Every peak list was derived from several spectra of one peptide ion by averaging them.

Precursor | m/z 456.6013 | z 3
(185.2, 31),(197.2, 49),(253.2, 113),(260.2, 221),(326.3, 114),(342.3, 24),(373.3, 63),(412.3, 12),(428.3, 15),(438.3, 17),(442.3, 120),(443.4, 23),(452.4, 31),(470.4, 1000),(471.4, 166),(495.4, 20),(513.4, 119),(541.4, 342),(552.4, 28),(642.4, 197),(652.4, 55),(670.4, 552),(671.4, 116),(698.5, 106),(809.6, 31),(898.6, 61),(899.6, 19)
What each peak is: 260.2 y2+ +LK, 373.3 y3+ +L, 470.4 y4+ +P, 698.5 y6+ +LD, 541.4 b5+, 670.4 b6+ +E, 809.6 y7-H2O+, 253.2 b2-NH3+, 652.4 b6-H2O+, 442.3 a4+, 513.4 a5+, 642.4 a6+, 471.4 y4+ M+1, 671.4 b6+ M+1
First choice: LRAEAELDPLLK 99%
Modified residues: none | Formula: C61H106N16O19 | Calculated mass: 1366.7820 Da

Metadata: Source species: Zea mays. For these spectra the fragmentation method was HCD. MS2 resolution: low (0.5 m/z tolerance).